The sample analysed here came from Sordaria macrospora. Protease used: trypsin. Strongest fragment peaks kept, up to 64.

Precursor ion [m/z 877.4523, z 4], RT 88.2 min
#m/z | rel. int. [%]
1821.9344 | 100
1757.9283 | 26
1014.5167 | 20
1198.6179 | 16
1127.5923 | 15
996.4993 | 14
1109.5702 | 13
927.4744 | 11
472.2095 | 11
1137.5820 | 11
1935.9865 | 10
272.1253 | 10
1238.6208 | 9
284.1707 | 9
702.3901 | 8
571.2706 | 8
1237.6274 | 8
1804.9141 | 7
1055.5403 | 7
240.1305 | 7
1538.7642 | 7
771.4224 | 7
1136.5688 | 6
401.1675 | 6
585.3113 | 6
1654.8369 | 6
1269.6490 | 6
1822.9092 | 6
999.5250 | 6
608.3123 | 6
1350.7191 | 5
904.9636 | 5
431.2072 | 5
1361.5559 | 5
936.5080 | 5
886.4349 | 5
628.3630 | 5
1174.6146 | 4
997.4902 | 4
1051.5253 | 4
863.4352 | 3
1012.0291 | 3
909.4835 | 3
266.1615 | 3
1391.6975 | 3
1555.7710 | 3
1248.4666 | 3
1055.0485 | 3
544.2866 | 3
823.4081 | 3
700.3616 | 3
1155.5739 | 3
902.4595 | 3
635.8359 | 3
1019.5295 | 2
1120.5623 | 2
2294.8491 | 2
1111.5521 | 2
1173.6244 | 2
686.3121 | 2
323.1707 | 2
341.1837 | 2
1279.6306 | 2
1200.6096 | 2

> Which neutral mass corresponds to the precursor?
3505.780 Da; that is (m/z − 1.00728) times 4.

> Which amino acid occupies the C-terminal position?
K, lysine.

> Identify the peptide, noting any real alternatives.
AAEEAVDKLSIAAESSIPAATMLTHLDNIIM[+15.9949]HK, 99%

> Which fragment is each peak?
y(2): 284.1707
y(3): 431.2072
y(4): 544.2866
y(6): 771.4224
y(7): 886.4349
y(8): 999.5250
y(9): 1136.5688
y(10): 1237.6274
y(11): 1350.7191
y(16): 1821.9344
y(19)^2: 1055.0485
b(3): 272.1253
b(4): 401.1675
b(5): 472.2095
b(6): 571.2706
b(7): 686.3121
b(9): 927.4744
b(10): 1014.5167
b(11): 1127.5923
b(12): 1198.6179
b(13): 1269.6490
y(2)-18: 266.1615
y(16)-64: 1757.9283
y(16)-17: 1804.9141
y(16)-18^2: 902.4595
y(23)-17^2: 1238.6208
b(9)-18: 909.4835
b(10)-18: 996.4993
b(10)-17: 997.4902
b(11)-18: 1109.5702
b(16)-17: 1555.7710
int PAAT: 341.1837

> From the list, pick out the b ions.
b3, b4, b5, b6, b7, b9, b10, b11, b12 and b13.

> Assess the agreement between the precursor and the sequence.
The calculated value is m/z 877.4522, and the resulting error is +0.1 ppm.

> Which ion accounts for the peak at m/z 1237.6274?
m/z 1237.6274: y(10), the last 10 residues (THLDNIIMHK), charge 1+.

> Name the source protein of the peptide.
Aspartate--tRNA ligase, cytoplasmic (SMACR_00193, A0A8S9A0Y6), residues 233 to 265.